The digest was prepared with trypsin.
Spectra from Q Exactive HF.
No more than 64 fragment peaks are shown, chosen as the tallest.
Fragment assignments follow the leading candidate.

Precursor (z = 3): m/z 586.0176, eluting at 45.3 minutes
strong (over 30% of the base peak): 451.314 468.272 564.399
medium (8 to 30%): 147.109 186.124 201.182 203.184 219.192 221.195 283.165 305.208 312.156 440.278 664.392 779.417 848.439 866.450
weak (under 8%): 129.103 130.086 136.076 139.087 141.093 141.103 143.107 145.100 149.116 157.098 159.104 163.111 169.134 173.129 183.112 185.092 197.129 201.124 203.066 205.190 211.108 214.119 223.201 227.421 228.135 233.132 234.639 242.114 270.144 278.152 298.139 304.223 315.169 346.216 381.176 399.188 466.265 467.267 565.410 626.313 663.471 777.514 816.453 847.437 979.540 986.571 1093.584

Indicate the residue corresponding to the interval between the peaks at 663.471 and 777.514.
The observed gap, 114.043, agrees with the residue mass of asparagine (N), 114.043.

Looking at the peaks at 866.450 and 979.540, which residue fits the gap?
The two peaks differ by 113.090; this matches leucine or isoleucine (L/I), residue mass 113.084.

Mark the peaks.
451.314: y1; 564.399: y2; 663.471: y3; 777.514: y4; 468.272: b1; 664.392: b3; 779.417: b4; 866.450: b5; 979.540: b6; 1093.584: b7; 848.439: b5-H2O; 440.278: a1; 169.134: int(PV-CO); 173.129: int(SI-CO); 183.112: int(SI-H2O); 186.124: int(NV-CO); 197.129: int(PV); 201.124: int(SI); 203.066: int(N[Deamidated]S); 214.119: int(NV); 228.135: int(IN); 312.156: int(PVN[Deamidated]); 399.188: int(PVN[Deamidated]S); 626.313: int(PVN[Deamidated]SIN); 136.076: imm. Y; 305.208: cleaved tag

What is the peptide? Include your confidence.
[iTRAQ8plex]-YPVN[Deamidated]SINVLK[iTRAQ8plex]
Probability correct: 99%

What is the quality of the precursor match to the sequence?
From the calculated m/z, 586.0203, an error of -4.7 ppm follows.